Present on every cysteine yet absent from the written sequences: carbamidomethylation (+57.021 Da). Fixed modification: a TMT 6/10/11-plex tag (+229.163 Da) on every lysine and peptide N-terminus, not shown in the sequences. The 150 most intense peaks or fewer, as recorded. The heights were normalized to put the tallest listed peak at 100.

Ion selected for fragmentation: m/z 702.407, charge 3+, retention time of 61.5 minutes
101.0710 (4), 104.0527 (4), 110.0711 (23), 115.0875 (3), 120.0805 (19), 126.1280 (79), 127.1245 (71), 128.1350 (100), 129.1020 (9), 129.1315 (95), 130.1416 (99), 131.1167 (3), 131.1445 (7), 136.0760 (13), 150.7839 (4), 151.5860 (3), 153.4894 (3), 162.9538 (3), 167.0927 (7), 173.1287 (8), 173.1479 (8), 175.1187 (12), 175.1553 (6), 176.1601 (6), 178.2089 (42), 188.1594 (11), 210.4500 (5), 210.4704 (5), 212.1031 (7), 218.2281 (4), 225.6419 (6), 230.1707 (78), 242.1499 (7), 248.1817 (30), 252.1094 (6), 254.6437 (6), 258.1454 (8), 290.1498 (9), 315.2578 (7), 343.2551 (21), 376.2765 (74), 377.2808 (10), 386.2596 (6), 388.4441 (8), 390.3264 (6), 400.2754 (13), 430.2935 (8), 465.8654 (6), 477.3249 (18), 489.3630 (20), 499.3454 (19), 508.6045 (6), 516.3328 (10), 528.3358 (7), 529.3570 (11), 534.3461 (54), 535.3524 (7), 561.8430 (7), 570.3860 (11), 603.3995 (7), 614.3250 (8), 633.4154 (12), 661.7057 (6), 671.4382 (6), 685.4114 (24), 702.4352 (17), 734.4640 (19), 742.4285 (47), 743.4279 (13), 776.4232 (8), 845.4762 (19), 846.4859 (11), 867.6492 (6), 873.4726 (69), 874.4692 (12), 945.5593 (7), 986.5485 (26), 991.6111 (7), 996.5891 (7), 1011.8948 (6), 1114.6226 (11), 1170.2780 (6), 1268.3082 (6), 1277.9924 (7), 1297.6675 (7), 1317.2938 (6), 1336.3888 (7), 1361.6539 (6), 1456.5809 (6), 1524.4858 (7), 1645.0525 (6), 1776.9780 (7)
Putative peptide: LGVADGMLQTGVTVGTK
Reliability: 0.99
Modifications: only the fixed ones
Formula: C86[13C]8H163N21[15N]2O28S
Monoisotopic mass: 2104.1968 Da
Matched intensity: 68%
Cleavages seen: 14 of 16
Protein match: NAD(P)H oxidoreductase RTN4IP1, mitochondrial (Rtn4ip1, Q924D0)
Organism: Mus musculus
Stretches of unproven order: T10-V12
Peak identities:
y1 +K 376.2765
y2 +T 477.3249
y3 +G 534.3461
y4 +V 633.4154
y5 +T 734.4640
b1 +L 343.2551
b2 +G 400.2754
b3 +V 499.3454
b4 +A 570.3860
b5 +D 685.4114
b6 +G 742.4285
b7 +M 873.4726
b8 +L 986.5485
b9 +Q 1114.6226
y3-H2O 516.3328
a1 315.2578
a7 845.4762
int. LQ 242.1499
int. TGV 258.1454
Q immonium 101.0710
M immonium 104.0527
whole tag 230.1707
reporter 126.1280
reporter 127.1245
reporter 128.1350
reporter 129.1315
reporter 130.1416
reporter 131.1445
y1+i 377.2808
y3+i 535.3524
b6+i 743.4279
a7+i 846.4859
b7+i 874.4692

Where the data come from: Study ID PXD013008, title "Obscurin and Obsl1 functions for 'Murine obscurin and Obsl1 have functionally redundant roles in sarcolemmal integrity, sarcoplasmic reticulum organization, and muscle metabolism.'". The sample under study is from Mus musculus. The sample: run type: fraction series; material: soleus muscle. Digestion: trypsin. Setup: LTQ Orbitrap Elite, HCD.